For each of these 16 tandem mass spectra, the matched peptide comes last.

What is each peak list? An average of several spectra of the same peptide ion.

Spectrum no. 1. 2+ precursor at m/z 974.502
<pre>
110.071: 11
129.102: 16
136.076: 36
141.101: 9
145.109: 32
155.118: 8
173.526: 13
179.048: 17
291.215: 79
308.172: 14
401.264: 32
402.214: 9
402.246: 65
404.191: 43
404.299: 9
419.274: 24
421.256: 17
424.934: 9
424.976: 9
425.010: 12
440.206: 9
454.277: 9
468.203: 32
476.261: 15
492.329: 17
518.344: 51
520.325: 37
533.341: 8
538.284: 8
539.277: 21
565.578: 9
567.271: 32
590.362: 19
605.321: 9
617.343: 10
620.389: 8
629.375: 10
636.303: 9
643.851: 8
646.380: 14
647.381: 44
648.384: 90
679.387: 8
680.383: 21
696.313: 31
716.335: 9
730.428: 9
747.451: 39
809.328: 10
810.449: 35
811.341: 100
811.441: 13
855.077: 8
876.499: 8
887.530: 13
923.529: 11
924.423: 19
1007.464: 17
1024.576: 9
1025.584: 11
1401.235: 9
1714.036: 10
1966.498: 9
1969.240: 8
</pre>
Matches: {"(+144.10)-YC(+57.02)VEDITLYEVQK(+144.10)": "almost certain, 99%"}
Theoretical neutral mass: 1946.9903 Da | Cleavages seen: 12 of 12
Fragment assignments:
136.076 → immonium Y
145.109 → intact tag
291.215 → y1
308.172 → b1
401.264 → y2-H2O
402.246 → y2-NH3
419.274 → y2
440.206 → a2
468.203 → b2
518.344 → y3
539.277 → a3
567.271 → b3
629.375 → y4-H2O
647.381 → y4
696.313 → b4
810.449 → y5
811.341 → b5
811.441 → y5 M+1
923.529 → y6
924.423 → b6
1007.464 → b7-H2O
1024.576 → y7
1025.584 → y7 M+1

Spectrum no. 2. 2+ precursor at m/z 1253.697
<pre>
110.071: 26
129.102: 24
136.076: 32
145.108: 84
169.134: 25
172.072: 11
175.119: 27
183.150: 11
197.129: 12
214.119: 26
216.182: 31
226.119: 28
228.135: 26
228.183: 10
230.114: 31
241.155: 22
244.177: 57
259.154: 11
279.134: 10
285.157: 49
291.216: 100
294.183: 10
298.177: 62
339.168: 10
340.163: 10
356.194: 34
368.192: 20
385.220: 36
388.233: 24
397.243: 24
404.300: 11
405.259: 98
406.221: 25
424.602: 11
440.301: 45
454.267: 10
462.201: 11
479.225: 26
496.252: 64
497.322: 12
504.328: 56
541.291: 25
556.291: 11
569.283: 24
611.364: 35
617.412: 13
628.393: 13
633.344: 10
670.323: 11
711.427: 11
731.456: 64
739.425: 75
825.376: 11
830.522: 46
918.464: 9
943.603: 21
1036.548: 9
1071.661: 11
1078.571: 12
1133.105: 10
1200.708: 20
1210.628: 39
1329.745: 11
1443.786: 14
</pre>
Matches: {"(+144.10)-VPVGNQPQNVEEQIVNLVNK(+144.10)": "almost certain, 99%"}
Theoretical neutral mass: 2505.3795 Da | Cleavages seen: 16 of 19
Fragment assignments:
145.108 → intact tag
169.134 → internal PV-CO
172.072 → internal GN
197.129 → internal PV
214.119 → internal NV
216.182 → a1
226.119 → internal QP
228.135 → internal NL
244.177 → b1
291.216 → y1
340.163 → internal NQP
368.192 → internal PVGN
388.233 → y2-NH3
405.259 → y2
440.301 → b3
496.252 → internal PVGNQ
497.322 → b4
504.328 → y3
611.364 → b5
617.412 → y4
711.427 → a6
731.456 → y5
739.425 → b6
830.522 → y6
943.603 → y7
1071.661 → y8
1078.571 → b9
1200.708 → y9
1329.745 → y10

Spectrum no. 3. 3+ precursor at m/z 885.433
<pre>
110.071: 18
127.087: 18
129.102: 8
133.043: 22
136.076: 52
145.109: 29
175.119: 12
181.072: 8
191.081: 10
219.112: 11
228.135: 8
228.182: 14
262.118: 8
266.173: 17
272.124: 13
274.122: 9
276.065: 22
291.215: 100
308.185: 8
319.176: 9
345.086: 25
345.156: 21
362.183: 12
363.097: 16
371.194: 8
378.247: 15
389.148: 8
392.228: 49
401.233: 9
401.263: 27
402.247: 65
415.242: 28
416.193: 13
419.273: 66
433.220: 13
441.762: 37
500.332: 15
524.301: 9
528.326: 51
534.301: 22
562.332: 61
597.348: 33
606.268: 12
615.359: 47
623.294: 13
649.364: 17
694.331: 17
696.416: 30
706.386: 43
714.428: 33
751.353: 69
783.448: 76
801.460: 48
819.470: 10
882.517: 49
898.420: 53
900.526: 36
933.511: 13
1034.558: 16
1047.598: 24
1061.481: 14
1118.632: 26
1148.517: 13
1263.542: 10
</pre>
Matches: {"(+144.10)-VGNLSVSVFALC(+57.02)DSYFGC(+57.02)DQK(+144.10)": "almost certain, 99%"}
Theoretical neutral mass: 2653.2760 Da | Cleavages seen: 17 of 20
Fragment assignments:
133.043 → immonium C(cam)
136.076 → immonium Y
145.109 → intact tag
219.112 → internal FA
228.135 → internal NL
274.122 → internal LC(+57.02)
276.065 → internal C(+57.02)D
291.215 → y1
345.086 → internal C(+57.02)DS-H2O
345.156 → internal ALC(+57.02)
363.097 → internal C(+57.02)DS
389.148 → internal LC(+57.02)D
401.263 → y2-H2O
402.247 → y2-NH3
415.242 → b3
419.273 → y2
500.332 → a4
528.326 → b4
534.301 → y3
597.348 → b5-H2O
615.359 → b5
694.331 → y4
696.416 → b6-H2O
714.428 → b6
751.353 → y5
783.448 → b7-H2O
801.460 → b7
882.517 → b8-H2O
898.420 → y6
900.526 → b8
1047.598 → b9
1061.481 → y7
1118.632 → b10
1148.517 → y8
1263.542 → y9

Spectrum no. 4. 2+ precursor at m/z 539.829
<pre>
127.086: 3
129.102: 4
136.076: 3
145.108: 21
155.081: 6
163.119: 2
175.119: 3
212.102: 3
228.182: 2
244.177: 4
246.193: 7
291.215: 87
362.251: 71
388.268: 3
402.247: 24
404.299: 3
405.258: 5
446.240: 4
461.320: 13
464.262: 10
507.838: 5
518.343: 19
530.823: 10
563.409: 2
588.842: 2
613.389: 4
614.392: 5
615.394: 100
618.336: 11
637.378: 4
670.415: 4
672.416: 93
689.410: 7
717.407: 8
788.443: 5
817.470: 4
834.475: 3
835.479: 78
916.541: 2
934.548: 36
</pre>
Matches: {"(+144.10)-VYGPGVAK(+144.10)": "almost certain, 99%"}
Theoretical neutral mass: 1077.6426 Da | Cleavages seen: 7 of 7
Fragment assignments:
127.086 → internal GP-CO
136.076 → immonium Y
145.108 → intact tag
155.081 → internal GP
212.102 → internal GPG
244.177 → b1
291.215 → y1
362.251 → y2
461.320 → y3
464.262 → b3
518.343 → y4
530.823 → precursor-H2O^2
615.394 → y5
618.336 → b5
672.416 → y6
689.410 → a6
717.407 → b6
788.443 → b7
835.479 → y7

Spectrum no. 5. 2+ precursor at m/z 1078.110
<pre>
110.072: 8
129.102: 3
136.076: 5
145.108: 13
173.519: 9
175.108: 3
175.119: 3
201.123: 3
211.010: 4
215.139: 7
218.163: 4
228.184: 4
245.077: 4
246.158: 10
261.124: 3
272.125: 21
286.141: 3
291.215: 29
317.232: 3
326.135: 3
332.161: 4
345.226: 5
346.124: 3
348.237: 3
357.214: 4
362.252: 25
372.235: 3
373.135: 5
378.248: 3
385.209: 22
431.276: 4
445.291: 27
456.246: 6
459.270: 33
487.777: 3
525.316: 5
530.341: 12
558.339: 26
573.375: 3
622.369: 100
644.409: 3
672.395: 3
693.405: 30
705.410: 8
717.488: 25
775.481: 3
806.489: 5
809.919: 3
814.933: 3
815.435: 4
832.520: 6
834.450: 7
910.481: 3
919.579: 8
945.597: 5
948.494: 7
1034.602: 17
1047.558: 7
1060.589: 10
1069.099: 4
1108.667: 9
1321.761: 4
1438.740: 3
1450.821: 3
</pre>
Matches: {"(+144.10)-TVNVFENVYLDK(+144.10)PGK(+144.10)": "almost certain, 99%"}
Theoretical neutral mass: 2154.2050 Da | Cleavages seen: 14 of 14 | Organism: Plasmodium falciparum
Fragment assignments:
136.076 → immonium Y
145.108 → intact tag
218.163 → a1
246.158 → b1
291.215 → y1
317.232 → a2
345.226 → b2
348.237 → y2
431.276 → a3
445.291 → y3
459.270 → b3
530.341 → a4
558.339 → b4
705.410 → b5
717.488 → y4
832.520 → y5
834.450 → b6
945.597 → y6
948.494 → b7
1047.558 → b8
1069.099 → precursor-H2O^2
1108.667 → y7
1321.761 → y9
1438.740 → b11
1450.821 → y10

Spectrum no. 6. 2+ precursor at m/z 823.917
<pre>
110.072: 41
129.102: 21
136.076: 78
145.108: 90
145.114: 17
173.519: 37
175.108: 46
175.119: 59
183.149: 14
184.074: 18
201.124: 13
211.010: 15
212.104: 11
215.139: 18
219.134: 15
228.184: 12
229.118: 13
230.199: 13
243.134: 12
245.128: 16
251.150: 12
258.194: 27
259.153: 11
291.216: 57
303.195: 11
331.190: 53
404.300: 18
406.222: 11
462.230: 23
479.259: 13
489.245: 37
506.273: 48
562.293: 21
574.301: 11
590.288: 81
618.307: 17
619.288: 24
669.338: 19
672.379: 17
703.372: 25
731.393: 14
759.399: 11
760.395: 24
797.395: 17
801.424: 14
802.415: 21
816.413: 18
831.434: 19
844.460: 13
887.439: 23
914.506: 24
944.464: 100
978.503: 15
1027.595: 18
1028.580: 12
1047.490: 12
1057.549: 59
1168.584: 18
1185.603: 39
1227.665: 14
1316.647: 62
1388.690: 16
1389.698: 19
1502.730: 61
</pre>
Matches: {"(+144.10)-WMQLGAFYPFSR": "almost certain, 99%"}
Theoretical neutral mass: 1645.8197 Da | Cleavages seen: 9 of 11
Fragment assignments:
136.076 → immonium Y
145.108 → intact tag
175.119 → y1
245.128 → y2-NH3
303.195 → a1
331.190 → b1
462.230 → b2
489.245 → y4-NH3
506.273 → y4
562.293 → a3
590.288 → b3
669.338 → y5
703.372 → b4
760.395 → b5
816.413 → y6
831.434 → b6
887.439 → y7
944.464 → y8
978.503 → b7
1057.549 → y9
1168.584 → y10-NH3
1185.603 → y10
1316.647 → y11

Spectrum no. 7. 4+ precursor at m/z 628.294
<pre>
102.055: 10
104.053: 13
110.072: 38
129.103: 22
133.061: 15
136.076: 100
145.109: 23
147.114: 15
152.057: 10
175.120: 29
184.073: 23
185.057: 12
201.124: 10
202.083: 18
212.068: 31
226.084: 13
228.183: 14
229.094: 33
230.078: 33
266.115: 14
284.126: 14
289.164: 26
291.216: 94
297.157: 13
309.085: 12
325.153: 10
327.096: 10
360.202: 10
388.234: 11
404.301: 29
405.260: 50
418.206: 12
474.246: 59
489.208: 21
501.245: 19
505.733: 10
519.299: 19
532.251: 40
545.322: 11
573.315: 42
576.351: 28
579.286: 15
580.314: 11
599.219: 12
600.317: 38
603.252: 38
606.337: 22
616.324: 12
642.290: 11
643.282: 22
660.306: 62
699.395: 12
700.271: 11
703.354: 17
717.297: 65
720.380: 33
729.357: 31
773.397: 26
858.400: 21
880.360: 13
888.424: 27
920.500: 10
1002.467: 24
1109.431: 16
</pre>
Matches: {"(+144.10)-TNNVSNNNDNNNMSINSNNK(+144.10)": "almost certain, 99%"}
Theoretical neutral mass: 2509.1455 Da | Cleavages seen: 9 of 19
Fragment assignments:
104.053 → immonium M
145.109 → intact tag
291.216 → y1
360.202 → b2
388.234 → y2-NH3
405.260 → y2
474.246 → b3
519.299 → y3
545.322 → a4
573.315 → b4
606.337 → y4
703.354 → y5-NH3
720.380 → y5
920.500 → y7

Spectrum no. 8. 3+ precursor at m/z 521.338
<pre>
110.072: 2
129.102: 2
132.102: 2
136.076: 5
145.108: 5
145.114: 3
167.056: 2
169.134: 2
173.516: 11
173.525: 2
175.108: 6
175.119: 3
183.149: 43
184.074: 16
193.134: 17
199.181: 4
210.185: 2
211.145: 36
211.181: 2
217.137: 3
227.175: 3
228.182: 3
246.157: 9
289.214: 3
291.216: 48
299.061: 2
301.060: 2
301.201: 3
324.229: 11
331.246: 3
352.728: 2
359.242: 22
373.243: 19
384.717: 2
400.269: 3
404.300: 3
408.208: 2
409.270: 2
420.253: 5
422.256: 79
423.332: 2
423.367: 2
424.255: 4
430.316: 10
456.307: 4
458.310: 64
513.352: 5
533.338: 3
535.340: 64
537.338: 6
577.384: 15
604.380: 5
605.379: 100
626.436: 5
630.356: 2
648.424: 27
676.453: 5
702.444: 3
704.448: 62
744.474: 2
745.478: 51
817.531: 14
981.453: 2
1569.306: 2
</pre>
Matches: {"(+144.10)-TIVFVLPLIMK(+144.10)": "almost certain, 99%"}
Theoretical neutral mass: 1560.9921 Da | Cleavages seen: 10 of 10
Fragment assignments:
145.108 → intact tag
183.149 → internal LP-CO
199.181 → internal LI-CO
211.145 → internal LP
227.175 → internal LI
246.157 → b1
291.216 → y1
324.229 → internal LPL
331.246 → a2
359.242 → b2
373.243 → y5^2
422.256 → y2
430.316 → a3
458.310 → b3
535.340 → y3
577.384 → a4
605.379 → b4
648.424 → y4
676.453 → a5
704.448 → b5
745.478 → y5
817.531 → b6

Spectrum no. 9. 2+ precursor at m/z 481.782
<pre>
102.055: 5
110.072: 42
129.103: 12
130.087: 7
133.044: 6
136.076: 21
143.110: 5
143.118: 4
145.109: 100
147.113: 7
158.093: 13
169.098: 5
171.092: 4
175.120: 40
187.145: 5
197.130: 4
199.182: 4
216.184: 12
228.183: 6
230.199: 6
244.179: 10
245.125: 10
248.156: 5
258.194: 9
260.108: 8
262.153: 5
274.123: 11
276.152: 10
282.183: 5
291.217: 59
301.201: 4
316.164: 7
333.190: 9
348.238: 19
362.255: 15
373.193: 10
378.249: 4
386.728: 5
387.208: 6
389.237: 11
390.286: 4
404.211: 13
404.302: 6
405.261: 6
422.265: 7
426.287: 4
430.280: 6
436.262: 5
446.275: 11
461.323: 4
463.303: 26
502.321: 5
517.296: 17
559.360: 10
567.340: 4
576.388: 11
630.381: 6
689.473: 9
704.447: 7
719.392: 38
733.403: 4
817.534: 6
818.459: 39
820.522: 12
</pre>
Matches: {"(+144.10)-VC(+57.02)LIASR": "almost certain, 99%"}
Theoretical neutral mass: 961.5501 Da | Cleavages seen: 6 of 6
Fragment assignments:
133.044 → immonium C(cam)
145.109 → intact tag
158.093 → y1-NH3
175.120 → y1
216.184 → a1
244.179 → b1
245.125 → y2-NH3
262.153 → y2
316.164 → y3-NH3
333.190 → y3
387.208 → internal C(+57.02)LI
404.211 → b2
446.275 → y4
517.296 → b3
559.360 → y5
630.381 → b4
719.392 → y6

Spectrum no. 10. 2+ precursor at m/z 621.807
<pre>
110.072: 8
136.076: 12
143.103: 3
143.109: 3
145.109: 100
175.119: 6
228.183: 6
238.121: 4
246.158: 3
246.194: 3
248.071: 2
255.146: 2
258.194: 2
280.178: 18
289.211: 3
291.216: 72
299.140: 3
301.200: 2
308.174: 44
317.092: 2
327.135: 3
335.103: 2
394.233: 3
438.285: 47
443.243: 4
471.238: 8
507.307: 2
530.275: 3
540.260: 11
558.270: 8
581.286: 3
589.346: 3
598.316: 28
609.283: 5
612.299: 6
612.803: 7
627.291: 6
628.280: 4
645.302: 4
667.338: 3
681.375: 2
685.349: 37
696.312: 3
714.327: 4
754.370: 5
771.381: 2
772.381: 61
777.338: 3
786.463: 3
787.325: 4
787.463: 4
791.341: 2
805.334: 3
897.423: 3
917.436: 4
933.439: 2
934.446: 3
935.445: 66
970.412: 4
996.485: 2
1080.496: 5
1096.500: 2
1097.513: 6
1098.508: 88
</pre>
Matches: {"(+144.10)-YYSSC(+57.02)FK(+144.10)": "almost certain, 99%"}
Theoretical neutral mass: 1241.5994 Da | Cleavages seen: 6 of 6
Fragment assignments:
136.076 → immonium Y
145.109 → intact tag
248.071 → internal SC(+57.02)
280.178 → a1
291.216 → y1
308.174 → b1
317.092 → internal SSC(+57.02)-H2O
335.103 → internal SSC(+57.02)
438.285 → y2
443.243 → a2
471.238 → b2
530.275 → a3
540.260 → b3-H2O
558.270 → b3
581.286 → y3-NH3
598.316 → y3
612.803 → precursor-H2O^2
627.291 → b4-H2O
645.302 → b4
667.338 → y4-H2O
685.349 → y4
754.370 → y5-H2O
772.381 → y5
777.338 → a5
787.325 → b5-H2O
805.334 → b5
917.436 → y6-H2O
935.445 → y6

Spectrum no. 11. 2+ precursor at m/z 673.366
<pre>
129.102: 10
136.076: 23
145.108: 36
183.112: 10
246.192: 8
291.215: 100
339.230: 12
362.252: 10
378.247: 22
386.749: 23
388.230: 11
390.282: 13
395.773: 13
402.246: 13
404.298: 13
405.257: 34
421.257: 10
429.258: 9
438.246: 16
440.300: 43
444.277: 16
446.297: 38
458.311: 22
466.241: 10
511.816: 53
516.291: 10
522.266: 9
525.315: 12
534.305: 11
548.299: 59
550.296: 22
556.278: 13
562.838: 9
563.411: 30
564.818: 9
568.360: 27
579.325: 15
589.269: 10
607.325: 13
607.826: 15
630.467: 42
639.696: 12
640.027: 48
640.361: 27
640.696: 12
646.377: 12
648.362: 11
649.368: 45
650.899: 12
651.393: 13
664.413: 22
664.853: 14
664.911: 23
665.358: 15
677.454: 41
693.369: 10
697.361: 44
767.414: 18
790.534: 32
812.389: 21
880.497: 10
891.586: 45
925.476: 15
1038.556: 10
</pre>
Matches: {"(+144.10)-YLIDYENK(+144.10)": "almost certain, 99%"}
Theoretical neutral mass: 1344.7169 Da | Cleavages seen: 7 of 7 | Organism: Plasmodium falciparum
Fragment assignments:
136.076 → immonium Y
145.108 → intact tag
291.215 → y1
388.230 → y2-NH3
405.257 → y2
421.257 → b2
516.291 → y3-H2O
534.305 → y3
649.368 → b4
664.853 → precursor-NH3^2
665.358 → precursor-NH3^2 M+1
697.361 → y4
812.389 → y5
925.476 → y6
1038.556 → y7

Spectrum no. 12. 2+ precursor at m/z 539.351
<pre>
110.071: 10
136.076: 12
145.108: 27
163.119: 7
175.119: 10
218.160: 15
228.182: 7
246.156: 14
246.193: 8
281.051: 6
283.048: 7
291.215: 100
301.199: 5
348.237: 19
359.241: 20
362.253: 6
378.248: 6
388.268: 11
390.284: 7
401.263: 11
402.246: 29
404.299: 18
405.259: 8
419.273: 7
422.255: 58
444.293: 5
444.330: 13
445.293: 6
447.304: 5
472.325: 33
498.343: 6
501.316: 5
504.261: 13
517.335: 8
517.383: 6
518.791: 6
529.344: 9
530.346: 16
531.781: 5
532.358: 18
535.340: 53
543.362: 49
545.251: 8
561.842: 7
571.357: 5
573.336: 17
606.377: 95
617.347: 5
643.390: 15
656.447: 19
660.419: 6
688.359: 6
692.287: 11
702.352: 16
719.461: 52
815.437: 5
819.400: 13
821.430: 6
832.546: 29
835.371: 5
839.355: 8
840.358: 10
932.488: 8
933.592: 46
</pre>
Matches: {"(+144.10)-TILALMK(+144.10)": "almost certain, 99%"}
Theoretical neutral mass: 1076.6871 Da | Cleavages seen: 6 of 6
Fragment assignments:
145.108 → intact tag
218.160 → a1
246.156 → b1
291.215 → y1
359.241 → b2
422.255 → y2
444.330 → a3
472.325 → b3
517.335 → y3-H2O
530.346 → precursor-H2O^2
535.340 → y3
543.362 → b4
606.377 → y4
656.447 → b5
719.461 → y5
832.546 → y6

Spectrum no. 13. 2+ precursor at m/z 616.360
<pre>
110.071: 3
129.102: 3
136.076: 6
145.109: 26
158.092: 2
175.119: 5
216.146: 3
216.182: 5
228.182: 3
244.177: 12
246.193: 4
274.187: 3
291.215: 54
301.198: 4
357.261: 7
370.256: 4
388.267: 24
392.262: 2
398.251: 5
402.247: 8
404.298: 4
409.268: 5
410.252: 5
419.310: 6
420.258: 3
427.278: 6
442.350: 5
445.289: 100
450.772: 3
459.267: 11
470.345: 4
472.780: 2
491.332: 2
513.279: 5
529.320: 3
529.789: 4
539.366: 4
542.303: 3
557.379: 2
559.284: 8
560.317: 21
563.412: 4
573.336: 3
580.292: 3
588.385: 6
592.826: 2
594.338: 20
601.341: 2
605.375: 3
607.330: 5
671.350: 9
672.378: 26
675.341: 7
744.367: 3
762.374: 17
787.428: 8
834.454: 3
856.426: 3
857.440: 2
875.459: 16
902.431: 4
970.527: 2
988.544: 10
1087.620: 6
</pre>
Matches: {"(+144.10)-VIISDDGPK(+144.10)": "almost certain, 99%"}
Theoretical neutral mass: 1230.7063 Da | Cleavages seen: 8 of 8
Fragment assignments:
145.109 → intact tag
216.182 → a1
244.177 → b1
274.187 → y1-NH3
291.215 → y1
357.261 → b2
370.256 → y2-H2O
388.267 → y2
427.278 → y3-H2O
442.350 → a3
445.289 → y3
470.345 → b3
539.366 → b4-H2O
542.303 → y4-H2O
557.379 → b4
560.317 → y4
675.341 → y5
744.367 → y6-H2O
762.374 → y6
787.428 → b6
857.440 → y7-H2O
875.459 → y7
970.527 → y8-H2O
988.544 → y8

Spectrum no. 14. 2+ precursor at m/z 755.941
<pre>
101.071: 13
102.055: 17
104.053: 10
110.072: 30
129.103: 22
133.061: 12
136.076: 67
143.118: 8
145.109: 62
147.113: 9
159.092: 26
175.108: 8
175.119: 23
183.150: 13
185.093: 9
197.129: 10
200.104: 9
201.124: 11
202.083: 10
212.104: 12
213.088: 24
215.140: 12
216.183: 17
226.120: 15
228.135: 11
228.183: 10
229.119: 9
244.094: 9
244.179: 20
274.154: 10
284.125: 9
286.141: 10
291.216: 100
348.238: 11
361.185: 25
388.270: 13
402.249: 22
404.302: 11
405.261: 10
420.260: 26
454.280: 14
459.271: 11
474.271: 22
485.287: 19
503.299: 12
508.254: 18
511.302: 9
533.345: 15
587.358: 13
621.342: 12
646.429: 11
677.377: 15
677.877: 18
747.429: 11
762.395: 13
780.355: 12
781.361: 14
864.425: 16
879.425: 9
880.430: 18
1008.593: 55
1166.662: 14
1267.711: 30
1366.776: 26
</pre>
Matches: {"(+144.10)-VTGTPFVYLLTR": "almost certain, 99%"}
Theoretical neutral mass: 1509.8677 Da | Cleavages seen: 5 of 11
Fragment assignments:
136.076 → immonium Y
145.109 → intact tag
175.119 → y1
216.183 → a1
244.179 → b1
402.249 → b3
485.287 → b4-H2O
503.299 → b4
1008.593 → y8
1166.662 → y10
1267.711 → y11

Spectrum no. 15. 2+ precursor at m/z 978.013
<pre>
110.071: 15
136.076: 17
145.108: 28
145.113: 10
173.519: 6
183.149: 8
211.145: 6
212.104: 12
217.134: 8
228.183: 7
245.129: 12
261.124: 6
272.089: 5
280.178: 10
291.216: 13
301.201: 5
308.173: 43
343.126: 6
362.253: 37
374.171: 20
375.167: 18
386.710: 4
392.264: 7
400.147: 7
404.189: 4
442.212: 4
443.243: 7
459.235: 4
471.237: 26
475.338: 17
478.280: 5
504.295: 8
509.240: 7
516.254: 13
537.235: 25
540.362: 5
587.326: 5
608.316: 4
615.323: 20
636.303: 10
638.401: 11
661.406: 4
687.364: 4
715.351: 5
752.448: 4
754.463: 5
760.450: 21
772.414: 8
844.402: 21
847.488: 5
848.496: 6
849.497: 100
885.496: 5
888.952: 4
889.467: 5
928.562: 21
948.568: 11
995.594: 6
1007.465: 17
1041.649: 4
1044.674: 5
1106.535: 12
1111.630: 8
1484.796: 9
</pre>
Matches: {"(+144.10)-YYPFEYVPNYIK(+144.10)A": "almost certain, 99%"}
Theoretical neutral mass: 1954.0120 Da | Cleavages seen: 9 of 12
Fragment assignments:
136.076 → immonium Y
145.108 → intact tag
212.104 → internal PN
217.134 → internal PF-CO
245.129 → internal PF
261.124 → internal YP
280.178 → a1
308.173 → b1
362.253 → y2
374.171 → internal PFE
375.167 → internal PNY
443.243 → a2
471.237 → b2
475.338 → y3
537.235 → internal YPFE
636.303 → internal PFEYV
638.401 → y4
752.448 → y5
760.450 → internal PNYIK(+144.10)
844.402 → b5
849.497 → y6
948.568 → y7
1007.465 → b6
1106.535 → b7
1111.630 → y8
1484.796 → y11

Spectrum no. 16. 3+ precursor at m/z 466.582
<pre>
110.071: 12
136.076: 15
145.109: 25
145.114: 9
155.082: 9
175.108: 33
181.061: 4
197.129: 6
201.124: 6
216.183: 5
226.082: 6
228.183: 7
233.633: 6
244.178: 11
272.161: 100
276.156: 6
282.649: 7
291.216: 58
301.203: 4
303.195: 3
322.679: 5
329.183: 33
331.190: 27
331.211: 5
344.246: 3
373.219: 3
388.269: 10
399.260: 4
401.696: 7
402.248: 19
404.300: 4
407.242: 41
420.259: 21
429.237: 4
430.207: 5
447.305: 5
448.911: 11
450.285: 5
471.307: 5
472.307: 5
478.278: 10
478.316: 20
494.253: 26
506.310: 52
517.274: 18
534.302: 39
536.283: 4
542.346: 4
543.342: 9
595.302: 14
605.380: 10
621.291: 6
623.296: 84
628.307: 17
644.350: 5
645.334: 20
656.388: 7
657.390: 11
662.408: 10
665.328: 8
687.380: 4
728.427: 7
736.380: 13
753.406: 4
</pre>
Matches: {"(+144.10)-WYELQNEK(+144.10)": "almost certain, 99%"}
Theoretical neutral mass: 1396.7231 Da | Cleavages seen: 7 of 7
Fragment assignments:
136.076 → immonium Y
145.109 → intact tag
291.216 → y1
303.195 → a1
322.679 → y4-H2O^2
331.190 → b1
402.248 → y2-H2O
420.259 → y2
494.253 → b2
517.274 → y3-NH3
534.302 → y3
595.302 → a3
623.296 → b3
644.350 → y4-H2O
645.334 → y4-NH3
736.380 → b4

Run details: In terms of species, the sample is from Plasmodium falciparum. Fragmentation was carried out by HCD.